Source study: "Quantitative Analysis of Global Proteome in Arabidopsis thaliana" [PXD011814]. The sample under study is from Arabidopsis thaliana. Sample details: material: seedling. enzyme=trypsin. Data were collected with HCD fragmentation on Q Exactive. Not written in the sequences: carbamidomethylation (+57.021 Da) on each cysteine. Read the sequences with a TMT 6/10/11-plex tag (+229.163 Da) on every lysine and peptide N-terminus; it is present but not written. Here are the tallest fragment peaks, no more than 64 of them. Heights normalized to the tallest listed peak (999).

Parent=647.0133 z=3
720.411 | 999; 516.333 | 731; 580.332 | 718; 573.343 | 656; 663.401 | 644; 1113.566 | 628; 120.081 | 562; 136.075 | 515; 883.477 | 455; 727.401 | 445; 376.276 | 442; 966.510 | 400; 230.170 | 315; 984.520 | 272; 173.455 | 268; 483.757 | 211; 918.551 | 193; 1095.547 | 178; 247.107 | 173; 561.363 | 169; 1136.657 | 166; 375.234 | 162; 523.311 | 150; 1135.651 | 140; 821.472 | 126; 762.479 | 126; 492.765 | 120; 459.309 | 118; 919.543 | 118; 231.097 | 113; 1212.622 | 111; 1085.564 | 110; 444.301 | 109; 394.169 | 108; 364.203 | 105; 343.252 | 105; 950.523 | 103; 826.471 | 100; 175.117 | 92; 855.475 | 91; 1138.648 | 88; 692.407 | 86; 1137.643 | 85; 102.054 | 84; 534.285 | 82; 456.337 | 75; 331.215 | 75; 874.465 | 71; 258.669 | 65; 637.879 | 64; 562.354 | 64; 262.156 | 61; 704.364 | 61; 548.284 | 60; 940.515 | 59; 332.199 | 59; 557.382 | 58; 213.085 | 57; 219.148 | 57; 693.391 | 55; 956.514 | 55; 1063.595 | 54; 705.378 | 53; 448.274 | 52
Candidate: TIEFYTEVFGM(+15.99)K (confidence 99%)
Modifications: oxidation on M11; Chemical formula: C85[13C]8H141N15[15N]2O25S; Calculated monoisotopic mass: 1938.0214 Da; Error: -1.7 ppm; Matched intensity: 72%; Cleavages seen: 11 of 11; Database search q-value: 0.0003; Measured neutral mass: 1938.018 Da; Residues the ladder does not order: none
Explained peaks: 102.05 [imm. E]; 120.08 [imm. F]; 136.08 [imm. Y]; 213.09 [int TE-H2O]; 230.17 [cleaved tag]; 231.10 [int TE]; 262.16 [y2(2+)]; 331.22 [b1]; 364.20 [y4(2+)]; 376.28 [y1]; 444.30 [b2]; 459.31 [y2-CH4SO]; 516.33 [y3-CH4SO]; 523.31 [y2]; 573.34 [b3]; 580.33 [y3]; 663.40 [y4-CH4SO]; 720.41 [b4]; 727.40 [y4]; 826.47 [y5]; 855.48 [a5]; 883.48 [b5]; 966.51 [b6-H2O]; 984.52 [b6]; 1085.56 [a7]; 1095.55 [b7-H2O]; 1113.57 [b7]; 1212.62 [b8]